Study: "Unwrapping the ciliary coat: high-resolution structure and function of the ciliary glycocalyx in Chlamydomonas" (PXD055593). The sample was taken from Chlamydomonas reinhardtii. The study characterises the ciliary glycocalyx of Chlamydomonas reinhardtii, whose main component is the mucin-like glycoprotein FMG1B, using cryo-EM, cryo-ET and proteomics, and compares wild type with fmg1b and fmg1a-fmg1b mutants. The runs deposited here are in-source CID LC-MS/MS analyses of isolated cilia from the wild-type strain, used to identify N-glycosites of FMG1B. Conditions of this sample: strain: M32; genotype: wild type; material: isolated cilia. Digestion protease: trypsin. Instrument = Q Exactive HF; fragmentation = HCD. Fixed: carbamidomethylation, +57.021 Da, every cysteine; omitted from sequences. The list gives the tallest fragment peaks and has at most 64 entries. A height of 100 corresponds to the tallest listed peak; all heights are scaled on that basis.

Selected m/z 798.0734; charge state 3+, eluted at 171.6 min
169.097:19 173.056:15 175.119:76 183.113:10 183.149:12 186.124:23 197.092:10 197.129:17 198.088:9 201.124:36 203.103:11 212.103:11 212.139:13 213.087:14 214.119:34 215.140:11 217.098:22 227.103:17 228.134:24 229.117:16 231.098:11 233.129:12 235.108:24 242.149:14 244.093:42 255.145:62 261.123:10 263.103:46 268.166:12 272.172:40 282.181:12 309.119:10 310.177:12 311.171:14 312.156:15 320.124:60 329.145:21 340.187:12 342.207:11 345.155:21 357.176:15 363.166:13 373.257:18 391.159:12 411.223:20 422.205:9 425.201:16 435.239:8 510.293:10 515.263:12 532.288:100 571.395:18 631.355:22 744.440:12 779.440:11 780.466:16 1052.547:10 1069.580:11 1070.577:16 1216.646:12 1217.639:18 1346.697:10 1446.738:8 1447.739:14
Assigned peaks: 175.119 y1 +R; 272.172 y2 +P; 435.239 y3 +Y; 532.288 y4 +P; 631.355 y5 +V; 744.440 y6 +L; 1070.577 y9 +QTN(-nh3); 1217.639 y10 +F; 1346.697 y11 +E; 1447.739 y12 +T; 263.103 b2 +FD; 320.124 b3 +G; 391.159 b4 +A; 255.145 y2-NH3; 515.263 y4-NH3; 1052.547 y9-H2O; 235.108 a2; 363.166 a4; 173.056 int(DG); 186.124 int(NV-CO); 197.129 int(VP); 201.124 int(DI-CO); 203.103 int(TE-CO); 213.087 int(TE-H2O); 214.119 int(NV); 215.140 int(IT); 228.134 int(LN); 229.117 int(DI); 231.098 int(TE); 233.129 int(PY-CO); 242.149 int(GAL); 244.093 int(DGA); 261.123 int(PY); 310.177 int(N(-nh3)LV); 312.156 int(TN(-nh3)L); 329.145 int(NVD); 357.176 int(DGAL); 411.223 int(TN(-nh3)LV)
Sequences that fit: {"FDGALNVDITEFQTN(-nh3)LVPYPR": "uncertain, 45%", "FDGALNVDITEFQ(-nh3)TNLVPYPR": "outside chance, 25%"}
Observed mass: 2391.198 Da